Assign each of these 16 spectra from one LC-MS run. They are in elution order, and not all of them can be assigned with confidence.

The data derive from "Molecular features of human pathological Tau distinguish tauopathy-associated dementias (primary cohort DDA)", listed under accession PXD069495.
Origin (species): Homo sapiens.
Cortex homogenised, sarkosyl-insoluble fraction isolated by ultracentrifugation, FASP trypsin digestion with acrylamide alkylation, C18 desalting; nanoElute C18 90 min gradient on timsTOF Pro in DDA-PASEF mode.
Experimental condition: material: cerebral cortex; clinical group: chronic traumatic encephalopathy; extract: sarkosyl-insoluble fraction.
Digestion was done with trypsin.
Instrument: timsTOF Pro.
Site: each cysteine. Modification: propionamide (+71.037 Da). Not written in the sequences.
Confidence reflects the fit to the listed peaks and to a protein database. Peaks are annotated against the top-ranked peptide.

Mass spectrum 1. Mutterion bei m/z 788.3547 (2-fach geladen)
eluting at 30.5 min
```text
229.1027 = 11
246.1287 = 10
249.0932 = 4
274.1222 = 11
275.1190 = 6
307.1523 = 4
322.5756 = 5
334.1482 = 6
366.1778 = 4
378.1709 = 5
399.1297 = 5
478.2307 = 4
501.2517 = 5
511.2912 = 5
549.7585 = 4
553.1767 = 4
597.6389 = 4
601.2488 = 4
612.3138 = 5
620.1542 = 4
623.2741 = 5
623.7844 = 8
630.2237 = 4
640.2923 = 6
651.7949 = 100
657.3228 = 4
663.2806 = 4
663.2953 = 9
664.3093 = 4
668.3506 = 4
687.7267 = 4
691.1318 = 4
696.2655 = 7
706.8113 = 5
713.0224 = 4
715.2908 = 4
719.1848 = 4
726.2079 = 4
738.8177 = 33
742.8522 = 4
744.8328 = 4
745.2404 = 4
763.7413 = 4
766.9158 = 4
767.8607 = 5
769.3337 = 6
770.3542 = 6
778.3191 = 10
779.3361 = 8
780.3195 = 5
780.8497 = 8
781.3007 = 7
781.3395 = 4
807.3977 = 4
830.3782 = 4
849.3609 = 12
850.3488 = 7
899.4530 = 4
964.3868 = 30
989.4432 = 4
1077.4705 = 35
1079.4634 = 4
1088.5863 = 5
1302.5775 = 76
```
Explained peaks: 246.13 is a2, 274.12 is b2, 612.31 is b5, 640.29 is int. PQIDAD, 651.79 is y12 2+, 663.30 is y6, 738.82 is y13 2+, 778.32 is y7, 849.36 is y8, 964.39 is y9, 1077.47 is y10, 1302.58 is y12
Peptide call: VCPQIDADNATDN(+0.98)K
Certainty: low
Could also be: VCPQIDADN(+0.98)ATDNK - very low

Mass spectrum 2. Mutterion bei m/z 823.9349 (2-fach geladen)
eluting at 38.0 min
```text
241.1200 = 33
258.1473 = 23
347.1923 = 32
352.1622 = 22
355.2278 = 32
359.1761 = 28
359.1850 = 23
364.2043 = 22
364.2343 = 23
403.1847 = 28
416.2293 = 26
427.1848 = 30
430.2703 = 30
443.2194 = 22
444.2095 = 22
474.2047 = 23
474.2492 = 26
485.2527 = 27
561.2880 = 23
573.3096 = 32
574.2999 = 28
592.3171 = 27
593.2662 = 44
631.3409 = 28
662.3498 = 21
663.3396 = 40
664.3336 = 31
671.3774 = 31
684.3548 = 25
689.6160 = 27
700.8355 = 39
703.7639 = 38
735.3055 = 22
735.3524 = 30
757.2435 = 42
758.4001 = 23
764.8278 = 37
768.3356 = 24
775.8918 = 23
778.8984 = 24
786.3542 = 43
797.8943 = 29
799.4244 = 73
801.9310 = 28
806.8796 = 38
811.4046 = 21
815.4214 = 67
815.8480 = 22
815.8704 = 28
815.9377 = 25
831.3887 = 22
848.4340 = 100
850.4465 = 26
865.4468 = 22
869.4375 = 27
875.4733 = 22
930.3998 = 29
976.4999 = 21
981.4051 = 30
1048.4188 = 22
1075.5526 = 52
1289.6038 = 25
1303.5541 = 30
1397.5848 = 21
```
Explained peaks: 258.15 is y2-H2O, 347.19 is y3, 403.18 is int. SVTS(+27.99), 561.29 is y5, 671.38 is b6, 700.84 is y13-NH3 2+, 799.42 is b7, 815.42 is prec-NH3 2+, 848.43 is y8, 869.44 is b8-NH3, 976.50 is y9, 1075.55 is y10
Peptide call: TKENVVQSVTS(+27.99)VAEK
Certainty: very low
Could also be: TKENVVQSVTSVAEK(+27.99) - very low

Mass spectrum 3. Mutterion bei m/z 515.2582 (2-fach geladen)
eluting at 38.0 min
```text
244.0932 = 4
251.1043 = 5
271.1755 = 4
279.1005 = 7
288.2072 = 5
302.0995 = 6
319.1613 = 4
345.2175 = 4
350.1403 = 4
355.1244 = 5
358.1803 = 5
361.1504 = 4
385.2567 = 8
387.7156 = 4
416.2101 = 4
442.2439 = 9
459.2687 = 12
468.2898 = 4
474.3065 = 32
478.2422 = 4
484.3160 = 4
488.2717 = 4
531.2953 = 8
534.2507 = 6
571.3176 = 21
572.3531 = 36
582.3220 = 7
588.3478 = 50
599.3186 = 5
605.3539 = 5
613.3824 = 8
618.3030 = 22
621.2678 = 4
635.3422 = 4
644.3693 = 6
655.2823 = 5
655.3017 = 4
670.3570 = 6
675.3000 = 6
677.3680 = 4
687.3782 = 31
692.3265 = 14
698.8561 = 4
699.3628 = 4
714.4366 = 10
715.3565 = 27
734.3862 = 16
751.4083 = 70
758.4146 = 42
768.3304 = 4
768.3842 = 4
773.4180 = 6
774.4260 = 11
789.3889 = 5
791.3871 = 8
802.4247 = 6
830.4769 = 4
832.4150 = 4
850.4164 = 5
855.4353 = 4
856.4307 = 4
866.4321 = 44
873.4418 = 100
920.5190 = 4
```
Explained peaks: 251.10 is a2, 271.18 is y2-NH3, 279.10 is b2, 288.21 is y2, 474.31 is y4, 571.32 is y5-NH3, 588.35 is y5, 734.39 is y6-NH3, 751.41 is y6, 866.43 is y7
Peptide call: YDYNSVIR
Certainty: very high
Explained intensity: 33%

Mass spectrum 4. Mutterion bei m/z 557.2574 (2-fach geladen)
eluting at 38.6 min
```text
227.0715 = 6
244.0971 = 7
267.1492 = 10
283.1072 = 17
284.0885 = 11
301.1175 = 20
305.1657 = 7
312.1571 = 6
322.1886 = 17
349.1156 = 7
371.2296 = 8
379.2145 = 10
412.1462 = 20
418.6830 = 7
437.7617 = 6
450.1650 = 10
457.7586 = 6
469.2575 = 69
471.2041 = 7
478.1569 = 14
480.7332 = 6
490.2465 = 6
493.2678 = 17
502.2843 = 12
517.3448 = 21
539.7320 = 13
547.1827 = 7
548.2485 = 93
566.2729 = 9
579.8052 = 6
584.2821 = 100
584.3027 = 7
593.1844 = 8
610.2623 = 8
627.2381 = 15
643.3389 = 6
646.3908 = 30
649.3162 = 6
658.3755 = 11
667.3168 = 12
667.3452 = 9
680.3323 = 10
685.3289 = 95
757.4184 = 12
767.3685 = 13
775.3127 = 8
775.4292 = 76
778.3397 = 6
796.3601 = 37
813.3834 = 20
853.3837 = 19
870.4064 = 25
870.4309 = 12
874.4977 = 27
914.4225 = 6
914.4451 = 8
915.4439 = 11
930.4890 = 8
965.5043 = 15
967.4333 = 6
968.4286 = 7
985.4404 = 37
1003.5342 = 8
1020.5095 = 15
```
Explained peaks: 244.10 is b2, 283.11 is b3-H2O, 284.09 is b3-NH3, 301.12 is b3, 305.17 is y2-NH3, 322.19 is y2, 412.15 is b4-NH3, 469.26 is y3, 548.25 is prec-H2O 2+, 566.27 is y4-H2O, 584.28 is y4, 627.24 is b6-H2O, 667.32 is y5-H2O, 685.33 is y5, 796.36 is y6-NH3, 813.38 is y6, 853.38 is y7-NH3, 870.41 is y7, 967.43 is y8-H2O, 968.43 is y8-NH3, 985.44 is y8
Peptide call: QN(+0.98)GQTDFFR
Certainty: very high
Explained intensity: 56%

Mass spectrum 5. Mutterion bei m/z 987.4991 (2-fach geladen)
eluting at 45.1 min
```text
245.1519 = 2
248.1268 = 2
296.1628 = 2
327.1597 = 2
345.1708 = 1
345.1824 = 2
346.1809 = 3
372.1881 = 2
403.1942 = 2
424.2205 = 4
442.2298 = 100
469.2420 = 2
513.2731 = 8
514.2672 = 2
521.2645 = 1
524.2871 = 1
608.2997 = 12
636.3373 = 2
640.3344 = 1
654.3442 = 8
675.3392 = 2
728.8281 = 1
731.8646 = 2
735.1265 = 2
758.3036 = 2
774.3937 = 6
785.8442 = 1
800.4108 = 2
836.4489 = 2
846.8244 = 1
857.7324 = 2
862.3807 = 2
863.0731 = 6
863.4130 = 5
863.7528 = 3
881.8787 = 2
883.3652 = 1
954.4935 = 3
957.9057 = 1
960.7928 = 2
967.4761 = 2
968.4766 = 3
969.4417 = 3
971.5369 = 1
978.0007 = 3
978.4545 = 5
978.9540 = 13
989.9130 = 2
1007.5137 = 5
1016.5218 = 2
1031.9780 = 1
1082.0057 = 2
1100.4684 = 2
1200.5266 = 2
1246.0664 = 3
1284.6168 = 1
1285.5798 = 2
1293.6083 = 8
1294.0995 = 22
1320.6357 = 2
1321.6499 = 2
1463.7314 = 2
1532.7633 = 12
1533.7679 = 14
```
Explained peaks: 248.13 is y2, 345.18 is y3, 424.22 is y4-H2O, 442.23 is y4, 513.27 is y5, 636.34 is b7-H2O, 654.34 is b7, 967.48 is y10, 1007.51 is b10, 1320.64 is y13, 1321.65 is y13 iso1, 1532.76 is b16, 1533.77 is b16 iso1
Peptide call: LPSPTSAPQQPASQAAPPTQ
Certainty: high
Explained intensity: 51%

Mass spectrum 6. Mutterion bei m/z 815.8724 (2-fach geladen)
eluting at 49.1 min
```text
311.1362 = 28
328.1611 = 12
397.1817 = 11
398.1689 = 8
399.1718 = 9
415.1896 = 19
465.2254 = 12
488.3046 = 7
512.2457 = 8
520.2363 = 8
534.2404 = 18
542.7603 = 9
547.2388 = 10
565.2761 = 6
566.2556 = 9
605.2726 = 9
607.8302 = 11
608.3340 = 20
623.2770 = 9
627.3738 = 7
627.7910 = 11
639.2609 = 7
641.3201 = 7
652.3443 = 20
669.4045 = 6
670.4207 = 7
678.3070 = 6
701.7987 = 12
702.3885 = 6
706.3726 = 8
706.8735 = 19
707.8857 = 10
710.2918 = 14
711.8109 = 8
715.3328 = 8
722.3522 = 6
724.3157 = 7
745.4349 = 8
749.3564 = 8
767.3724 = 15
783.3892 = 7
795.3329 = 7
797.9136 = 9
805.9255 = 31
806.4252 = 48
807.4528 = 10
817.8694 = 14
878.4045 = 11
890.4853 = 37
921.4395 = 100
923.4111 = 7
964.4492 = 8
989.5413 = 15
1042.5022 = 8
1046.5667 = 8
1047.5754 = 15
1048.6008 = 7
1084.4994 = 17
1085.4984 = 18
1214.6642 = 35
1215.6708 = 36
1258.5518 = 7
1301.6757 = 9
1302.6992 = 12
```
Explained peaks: 534.24 is y10-NH3 2+, 542.76 is y10 2+, 547.24 is b5, 652.34 is y6, 710.29 is b6, 749.36 is y7-H2O, 767.37 is y7, 921.44 is y9, 1084.50 is y10, 1085.50 is y10 iso1, 1258.55 is y11
Peptide call: AMVACYPGN(+0.98)GTGYVR
Certainty: moderate

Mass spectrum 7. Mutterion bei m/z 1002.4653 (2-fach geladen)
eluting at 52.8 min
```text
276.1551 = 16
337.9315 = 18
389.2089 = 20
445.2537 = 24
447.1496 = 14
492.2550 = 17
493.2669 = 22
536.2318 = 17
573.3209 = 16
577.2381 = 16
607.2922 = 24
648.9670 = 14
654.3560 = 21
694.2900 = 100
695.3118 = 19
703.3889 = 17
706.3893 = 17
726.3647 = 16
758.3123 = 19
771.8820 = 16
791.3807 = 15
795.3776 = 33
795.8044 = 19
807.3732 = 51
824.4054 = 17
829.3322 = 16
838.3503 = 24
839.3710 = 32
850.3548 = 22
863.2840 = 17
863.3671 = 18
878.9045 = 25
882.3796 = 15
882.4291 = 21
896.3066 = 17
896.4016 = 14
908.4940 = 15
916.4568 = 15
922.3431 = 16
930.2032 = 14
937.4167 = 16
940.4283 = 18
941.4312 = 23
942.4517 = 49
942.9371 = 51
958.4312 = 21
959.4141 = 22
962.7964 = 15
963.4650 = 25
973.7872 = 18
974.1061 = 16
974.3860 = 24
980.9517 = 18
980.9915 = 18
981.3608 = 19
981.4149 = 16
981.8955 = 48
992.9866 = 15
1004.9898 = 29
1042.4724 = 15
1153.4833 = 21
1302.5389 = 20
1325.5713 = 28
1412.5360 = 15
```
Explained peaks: none made
Peptide call: no confident match

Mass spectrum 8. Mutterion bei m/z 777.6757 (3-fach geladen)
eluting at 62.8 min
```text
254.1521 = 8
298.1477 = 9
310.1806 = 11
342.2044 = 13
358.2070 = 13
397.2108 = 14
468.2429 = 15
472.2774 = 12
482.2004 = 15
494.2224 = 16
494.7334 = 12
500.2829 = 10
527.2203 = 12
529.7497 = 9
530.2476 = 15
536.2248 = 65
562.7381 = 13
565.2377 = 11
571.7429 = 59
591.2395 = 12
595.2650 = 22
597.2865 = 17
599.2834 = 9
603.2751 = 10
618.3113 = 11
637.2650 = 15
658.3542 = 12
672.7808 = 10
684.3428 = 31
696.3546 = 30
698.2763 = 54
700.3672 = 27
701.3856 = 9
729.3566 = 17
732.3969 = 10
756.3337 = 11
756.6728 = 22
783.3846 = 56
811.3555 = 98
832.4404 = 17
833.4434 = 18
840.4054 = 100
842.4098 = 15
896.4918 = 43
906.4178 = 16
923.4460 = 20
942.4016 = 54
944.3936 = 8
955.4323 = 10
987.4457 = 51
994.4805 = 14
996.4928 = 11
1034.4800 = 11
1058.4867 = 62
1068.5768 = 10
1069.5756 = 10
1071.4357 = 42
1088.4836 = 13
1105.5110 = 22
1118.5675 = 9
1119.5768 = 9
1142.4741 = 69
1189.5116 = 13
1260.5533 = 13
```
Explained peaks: 527.22 is y10-H2O 2+, 529.75 is b8 2+, 536.22 is y10 2+, 637.27 is y11 2+, 756.33 is prec-CH4SO 3+, 756.67 is prec-CH4SO 3+ iso1, 942.40 is y9, 955.43 is y16-CH4SO 2+, 987.45 is y16 2+, 1058.49 is b8, 1071.44 is y10, 1260.55 is b9
Peptide call: LEDFYRFSW(+15.99)EDGM(+15.99)TNGFGK
Certainty: very low

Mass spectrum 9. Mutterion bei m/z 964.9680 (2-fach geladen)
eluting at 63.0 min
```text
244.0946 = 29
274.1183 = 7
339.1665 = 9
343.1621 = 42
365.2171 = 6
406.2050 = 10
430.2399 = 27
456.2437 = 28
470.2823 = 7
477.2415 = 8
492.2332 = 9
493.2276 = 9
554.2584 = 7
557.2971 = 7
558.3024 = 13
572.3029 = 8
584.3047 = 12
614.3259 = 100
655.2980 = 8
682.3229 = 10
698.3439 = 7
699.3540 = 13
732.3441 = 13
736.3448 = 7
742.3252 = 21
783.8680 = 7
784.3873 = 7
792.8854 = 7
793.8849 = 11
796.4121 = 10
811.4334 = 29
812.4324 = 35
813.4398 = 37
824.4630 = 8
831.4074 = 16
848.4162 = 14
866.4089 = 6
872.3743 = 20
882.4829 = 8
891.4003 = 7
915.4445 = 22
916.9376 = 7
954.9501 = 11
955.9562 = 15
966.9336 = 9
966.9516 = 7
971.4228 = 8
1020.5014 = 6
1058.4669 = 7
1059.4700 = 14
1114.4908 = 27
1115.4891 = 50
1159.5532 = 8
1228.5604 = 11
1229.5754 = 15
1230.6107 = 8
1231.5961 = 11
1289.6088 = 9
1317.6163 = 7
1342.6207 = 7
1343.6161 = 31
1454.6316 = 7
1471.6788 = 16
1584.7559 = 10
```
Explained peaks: 558.30 is y5, 732.34 is y6, 831.41 is y7, 866.41 is y15 2+, 955.96 is prec-NH3 2+, 1159.55 is y10
Peptide call: VPSWGLEDNVVCSQPAR picked at isotope +1
Certainty: moderate

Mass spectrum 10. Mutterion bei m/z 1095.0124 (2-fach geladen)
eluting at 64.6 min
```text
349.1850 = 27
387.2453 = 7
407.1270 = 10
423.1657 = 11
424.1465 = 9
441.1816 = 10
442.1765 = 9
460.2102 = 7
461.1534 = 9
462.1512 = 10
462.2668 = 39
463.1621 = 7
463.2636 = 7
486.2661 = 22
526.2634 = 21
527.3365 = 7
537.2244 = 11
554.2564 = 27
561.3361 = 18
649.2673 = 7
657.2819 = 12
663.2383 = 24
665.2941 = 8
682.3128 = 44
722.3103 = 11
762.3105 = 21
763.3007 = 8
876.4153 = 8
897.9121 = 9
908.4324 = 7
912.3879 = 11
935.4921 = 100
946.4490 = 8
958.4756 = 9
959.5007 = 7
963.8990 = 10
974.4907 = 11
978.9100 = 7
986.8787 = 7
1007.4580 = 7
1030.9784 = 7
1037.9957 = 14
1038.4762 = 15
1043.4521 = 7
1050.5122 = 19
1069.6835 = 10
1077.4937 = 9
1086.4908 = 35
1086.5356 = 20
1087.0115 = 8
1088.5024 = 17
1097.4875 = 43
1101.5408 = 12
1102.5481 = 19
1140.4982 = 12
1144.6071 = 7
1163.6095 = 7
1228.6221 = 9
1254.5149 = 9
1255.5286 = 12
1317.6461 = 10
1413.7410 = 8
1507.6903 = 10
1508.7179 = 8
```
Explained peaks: 349.19 is y3, 423.17 is b4-H2O, 424.15 is b4-NH3, 441.18 is b4, 462.27 is y4, 526.26 is a5, 537.22 is b5-NH3, 554.26 is b5, 561.34 is y5, 665.29 is b6-NH3, 682.31 is b6, 722.31 is b7-NH3, 935.49 is y8, 1038.00 is y19 2+, 1050.51 is y9, 1086.49 is prec-NH3 2+, 1163.61 is y10, 1254.51 is b12, 1255.53 is b12 iso1, 1507.69 is y14
Peptide call: NPDNLQGGDDLDPNYVLSSR
Certainty: very high
Explained intensity: 47%

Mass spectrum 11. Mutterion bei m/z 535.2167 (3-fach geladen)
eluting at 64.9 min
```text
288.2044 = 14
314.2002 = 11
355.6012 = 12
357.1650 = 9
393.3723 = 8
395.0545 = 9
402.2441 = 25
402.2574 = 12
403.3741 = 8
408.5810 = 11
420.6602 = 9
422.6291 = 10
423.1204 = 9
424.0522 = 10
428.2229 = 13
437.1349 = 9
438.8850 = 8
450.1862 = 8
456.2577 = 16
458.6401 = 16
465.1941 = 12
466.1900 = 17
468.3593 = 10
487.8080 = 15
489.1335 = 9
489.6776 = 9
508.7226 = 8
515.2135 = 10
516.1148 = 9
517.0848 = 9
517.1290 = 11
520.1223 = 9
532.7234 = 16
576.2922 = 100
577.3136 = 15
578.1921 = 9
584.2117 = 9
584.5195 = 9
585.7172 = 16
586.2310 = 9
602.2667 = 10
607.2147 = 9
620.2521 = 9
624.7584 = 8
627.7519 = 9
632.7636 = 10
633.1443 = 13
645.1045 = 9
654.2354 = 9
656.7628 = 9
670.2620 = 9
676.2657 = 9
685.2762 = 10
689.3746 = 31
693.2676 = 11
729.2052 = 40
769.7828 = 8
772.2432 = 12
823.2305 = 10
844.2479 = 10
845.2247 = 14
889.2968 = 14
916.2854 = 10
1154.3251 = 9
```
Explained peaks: 288.20 is y2, 402.24 is y3, 576.29 is y4, 689.37 is y5, 693.27 is y11 2+, 729.21 is b6, 844.25 is b7
Peptide call: AFENDVDALCNLR with an iron(III) ion in place of three protons (+52.911 Da) (unlocalised)
Certainty: high

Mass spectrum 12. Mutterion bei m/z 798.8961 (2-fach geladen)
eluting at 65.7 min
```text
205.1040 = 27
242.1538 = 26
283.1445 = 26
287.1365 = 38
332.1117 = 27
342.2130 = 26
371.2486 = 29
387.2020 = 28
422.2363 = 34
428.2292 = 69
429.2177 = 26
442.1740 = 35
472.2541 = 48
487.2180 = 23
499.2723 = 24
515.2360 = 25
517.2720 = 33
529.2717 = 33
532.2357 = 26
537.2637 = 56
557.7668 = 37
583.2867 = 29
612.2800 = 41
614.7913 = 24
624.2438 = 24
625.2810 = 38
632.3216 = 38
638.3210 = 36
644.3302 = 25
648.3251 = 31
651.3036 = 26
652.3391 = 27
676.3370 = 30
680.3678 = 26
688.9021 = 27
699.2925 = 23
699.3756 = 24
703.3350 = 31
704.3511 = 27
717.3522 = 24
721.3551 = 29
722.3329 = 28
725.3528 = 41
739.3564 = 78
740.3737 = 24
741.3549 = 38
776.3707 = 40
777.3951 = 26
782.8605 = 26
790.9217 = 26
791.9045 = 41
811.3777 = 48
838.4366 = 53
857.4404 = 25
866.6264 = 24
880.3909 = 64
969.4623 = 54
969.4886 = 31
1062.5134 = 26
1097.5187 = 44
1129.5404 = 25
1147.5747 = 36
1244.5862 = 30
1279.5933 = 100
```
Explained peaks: 422.24 is y3, 429.22 is b4, 442.17 is int. Q(-17.03)AQM, 537.26 is y4, 638.32 is y5, 721.36 is y6-H2O, 722.33 is y6-NH3, 725.35 is y13 2+, 739.36 is y6, 838.44 is y7, 969.46 is y8, 1097.52 is y9, 1279.59 is y11
Peptide call: FGIQ(-17.03)AQMVTTDFQK
Certainty: moderate
Could also be: FGIQAQ(-17.03)MVTTDFQK - very low

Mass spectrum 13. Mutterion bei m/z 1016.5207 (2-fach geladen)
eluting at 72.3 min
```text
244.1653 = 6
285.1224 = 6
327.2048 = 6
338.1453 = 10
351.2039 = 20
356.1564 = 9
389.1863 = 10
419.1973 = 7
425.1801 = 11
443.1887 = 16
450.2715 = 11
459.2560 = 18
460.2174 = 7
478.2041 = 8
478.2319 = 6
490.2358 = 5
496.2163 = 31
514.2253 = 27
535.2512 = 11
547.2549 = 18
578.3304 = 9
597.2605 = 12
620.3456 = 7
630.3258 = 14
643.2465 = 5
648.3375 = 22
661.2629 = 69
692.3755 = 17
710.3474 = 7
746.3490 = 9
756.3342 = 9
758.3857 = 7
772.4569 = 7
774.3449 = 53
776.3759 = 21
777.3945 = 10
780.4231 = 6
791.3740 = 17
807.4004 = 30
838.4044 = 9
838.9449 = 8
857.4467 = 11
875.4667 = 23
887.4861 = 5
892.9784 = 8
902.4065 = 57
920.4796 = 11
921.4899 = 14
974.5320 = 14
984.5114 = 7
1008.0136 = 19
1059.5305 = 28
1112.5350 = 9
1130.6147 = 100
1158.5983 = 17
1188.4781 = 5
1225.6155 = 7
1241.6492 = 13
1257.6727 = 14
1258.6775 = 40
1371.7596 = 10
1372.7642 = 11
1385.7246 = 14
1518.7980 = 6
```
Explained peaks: 351.20 is y3, 450.27 is y4, 578.33 is y5, 643.25 is b8-H2O, 661.26 is b8, 692.38 is y6, 746.35 is a9, 756.33 is b9-H2O, 774.34 is b9, 807.40 is y7, 857.45 is y16-H2O 2+, 902.41 is b10, 920.48 is y8, 1008.01 is prec-NH3 2+, 1112.54 is b12, 1130.61 is y10, 1225.62 is b13, 1241.65 is y11-NH3, 1258.68 is y11, 1371.76 is y12, 1372.76 is y12 iso1
Peptide call: (+27.99)-AGGSASAMLQPLLDNQVGFK
Certainty: very low

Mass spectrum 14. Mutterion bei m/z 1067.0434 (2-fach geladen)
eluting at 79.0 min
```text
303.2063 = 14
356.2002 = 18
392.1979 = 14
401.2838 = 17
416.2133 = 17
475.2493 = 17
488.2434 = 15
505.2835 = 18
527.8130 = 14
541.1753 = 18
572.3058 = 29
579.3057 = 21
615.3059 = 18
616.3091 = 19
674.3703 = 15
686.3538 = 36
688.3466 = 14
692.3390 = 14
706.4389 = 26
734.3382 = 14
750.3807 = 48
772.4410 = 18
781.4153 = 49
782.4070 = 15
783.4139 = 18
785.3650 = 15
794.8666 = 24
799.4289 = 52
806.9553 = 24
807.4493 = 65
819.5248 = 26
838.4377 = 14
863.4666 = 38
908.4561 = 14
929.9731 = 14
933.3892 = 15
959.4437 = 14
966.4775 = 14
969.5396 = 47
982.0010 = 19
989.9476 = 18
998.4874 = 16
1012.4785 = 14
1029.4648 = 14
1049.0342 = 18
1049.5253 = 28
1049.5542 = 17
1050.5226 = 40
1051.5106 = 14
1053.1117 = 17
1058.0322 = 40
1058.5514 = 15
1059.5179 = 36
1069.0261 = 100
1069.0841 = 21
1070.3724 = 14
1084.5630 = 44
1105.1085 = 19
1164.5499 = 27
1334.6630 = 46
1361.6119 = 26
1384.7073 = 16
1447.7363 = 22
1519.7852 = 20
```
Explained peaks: 303.21 is y3, 579.31 is y5, 615.31 is b7, 686.35 is b8, 750.38 is y7, 781.42 is b9-H2O, 782.41 is b9-NH3, 799.43 is b9, 838.44 is b10-H2O, 863.47 is y8, 969.54 is b11, 1049.53 is y10, 1058.03 is prec-H2O 2+, 1058.55 is prec-NH3 2+, 1084.56 is b12, 1164.55 is y11, 1334.66 is y13, 1447.74 is y14
Peptide call: ATLGGSQALGLDGEIGNFEVGK
Certainty: high
Explained intensity: 37%

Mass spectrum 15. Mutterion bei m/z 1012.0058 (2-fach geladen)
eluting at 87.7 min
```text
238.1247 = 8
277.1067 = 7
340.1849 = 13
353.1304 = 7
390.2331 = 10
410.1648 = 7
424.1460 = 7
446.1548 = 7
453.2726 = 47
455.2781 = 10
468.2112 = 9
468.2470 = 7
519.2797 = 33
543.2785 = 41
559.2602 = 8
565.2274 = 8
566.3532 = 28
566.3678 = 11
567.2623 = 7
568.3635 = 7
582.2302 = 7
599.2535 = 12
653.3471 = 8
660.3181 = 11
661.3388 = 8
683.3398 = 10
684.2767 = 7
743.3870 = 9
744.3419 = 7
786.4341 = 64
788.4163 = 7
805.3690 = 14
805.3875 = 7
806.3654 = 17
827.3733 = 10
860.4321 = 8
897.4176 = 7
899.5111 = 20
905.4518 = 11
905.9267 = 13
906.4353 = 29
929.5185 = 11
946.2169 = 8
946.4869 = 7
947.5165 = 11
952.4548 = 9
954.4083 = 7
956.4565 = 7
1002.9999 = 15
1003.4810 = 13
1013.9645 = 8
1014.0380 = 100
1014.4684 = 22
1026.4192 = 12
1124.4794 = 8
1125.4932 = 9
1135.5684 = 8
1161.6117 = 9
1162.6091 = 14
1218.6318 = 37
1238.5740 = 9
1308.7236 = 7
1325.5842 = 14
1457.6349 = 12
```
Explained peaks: 390.23 is y4, 468.25 is int. PAVEA, 519.28 is y5, 543.28 is b5, 786.43 is y8, 805.37 is b7, 897.42 is y17-NH3 2+, 899.51 is y9, 905.93 is y17 2+, 1003.00 is prec-H2O 2+, 1003.48 is prec-NH3 2+, 1124.48 is b10, 1161.61 is y11, 1218.63 is y12
Peptide call: LVSQDN(+0.98)FGFDLPAVEAATK
Certainty: moderate
Could also be: LVSQ(+0.98)DNFGFDLPAVEAATK - very low

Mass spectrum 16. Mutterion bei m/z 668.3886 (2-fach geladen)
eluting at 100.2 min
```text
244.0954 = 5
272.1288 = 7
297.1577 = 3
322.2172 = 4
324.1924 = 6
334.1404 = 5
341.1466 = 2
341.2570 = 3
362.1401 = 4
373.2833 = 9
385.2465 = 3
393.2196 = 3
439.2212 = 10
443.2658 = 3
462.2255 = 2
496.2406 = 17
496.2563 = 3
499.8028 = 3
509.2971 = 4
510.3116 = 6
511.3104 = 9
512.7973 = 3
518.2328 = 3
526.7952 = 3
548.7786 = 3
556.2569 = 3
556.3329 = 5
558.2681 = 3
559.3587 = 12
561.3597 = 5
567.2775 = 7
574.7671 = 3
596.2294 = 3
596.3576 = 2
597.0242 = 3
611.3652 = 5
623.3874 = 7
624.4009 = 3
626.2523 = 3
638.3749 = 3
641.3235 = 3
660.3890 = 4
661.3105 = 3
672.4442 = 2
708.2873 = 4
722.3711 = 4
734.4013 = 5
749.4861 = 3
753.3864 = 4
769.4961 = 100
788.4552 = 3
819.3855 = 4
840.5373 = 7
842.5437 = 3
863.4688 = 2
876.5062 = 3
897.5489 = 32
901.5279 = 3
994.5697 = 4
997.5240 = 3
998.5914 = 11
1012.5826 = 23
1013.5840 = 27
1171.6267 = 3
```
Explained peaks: 324.19 is b3, 341.15 is int. DGAP, 373.28 is y3, 385.25 is y6 2+, 439.22 is b4, 496.24 is b5, 510.31 is int. PLWL, 556.33 is y10 2+, 559.36 is y4, 567.28 is b6, 623.39 is int. PLWLL, 672.44 is y5, 769.50 is y6, 840.54 is y7, 897.55 is y8, 994.57 is y9-H2O, 1012.58 is y9, 1013.58 is y9 iso1
Peptide call: (-18.01)-ELVDGAPLWLLK
Certainty: moderate